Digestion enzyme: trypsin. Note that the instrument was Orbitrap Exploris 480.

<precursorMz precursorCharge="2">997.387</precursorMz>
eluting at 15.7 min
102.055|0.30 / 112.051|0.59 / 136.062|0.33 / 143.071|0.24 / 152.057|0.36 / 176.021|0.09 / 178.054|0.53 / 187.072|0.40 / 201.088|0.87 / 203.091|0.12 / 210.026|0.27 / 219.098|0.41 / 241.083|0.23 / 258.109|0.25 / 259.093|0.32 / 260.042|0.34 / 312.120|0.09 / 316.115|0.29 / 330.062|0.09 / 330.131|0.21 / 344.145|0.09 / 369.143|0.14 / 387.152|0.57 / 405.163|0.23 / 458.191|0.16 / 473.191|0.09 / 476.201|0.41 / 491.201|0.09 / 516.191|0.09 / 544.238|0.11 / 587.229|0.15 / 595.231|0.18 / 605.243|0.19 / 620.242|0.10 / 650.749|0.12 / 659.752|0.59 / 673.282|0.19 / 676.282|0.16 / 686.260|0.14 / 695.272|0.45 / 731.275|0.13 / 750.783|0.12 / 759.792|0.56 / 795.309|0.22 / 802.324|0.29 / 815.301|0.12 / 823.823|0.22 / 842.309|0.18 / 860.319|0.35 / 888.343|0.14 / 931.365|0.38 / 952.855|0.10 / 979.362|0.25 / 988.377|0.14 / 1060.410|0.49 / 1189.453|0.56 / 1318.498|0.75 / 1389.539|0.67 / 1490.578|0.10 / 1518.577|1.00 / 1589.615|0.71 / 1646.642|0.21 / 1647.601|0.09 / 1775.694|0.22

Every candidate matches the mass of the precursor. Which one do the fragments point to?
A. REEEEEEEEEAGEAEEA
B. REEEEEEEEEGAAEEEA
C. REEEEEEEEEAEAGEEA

C

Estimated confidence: firm, 99%
What each peak is: imm. E at 102.055; GE internal at 187.072; y(2)-H2O at 201.088; y(2) at 219.098; EE-H2O internal at 241.083; EAG internal at 258.109; EE internal at 259.093; GEE internal at 316.115; y(3)-H2O at 330.131; y(4)-H2O at 387.152; y(4) at 405.163; y(5)-H2O at 458.191; y(5) at 476.201; b(4) at 544.238; y(6)-H2O at 587.229; b(9)^2+ at 595.231; y(6) at 605.243; b(10)-H2O^2+ at 650.749; b(10)^2+ at 659.752; b(5) at 673.282; y(7) at 676.282; b(11)-H2O^2+ at 686.260; b(11)^2+ at 695.272; b(12)-H2O^2+ at 750.783; b(12)^2+ at 759.792; b(13)^2+ at 795.309; b(6) at 802.324; b(14)-NH3^2+ at 815.301; b(14)^2+ at 823.823; b(15)^2+ at 888.343; b(7) at 931.365; parent-H2O^2+ at 988.377; b(8) at 1060.410; b(9) at 1189.453; b(10) at 1318.498; b(11) at 1389.539; a(12) at 1490.578; b(12) at 1518.577; b(13) at 1589.615; b(14) at 1646.642; b(15) at 1775.694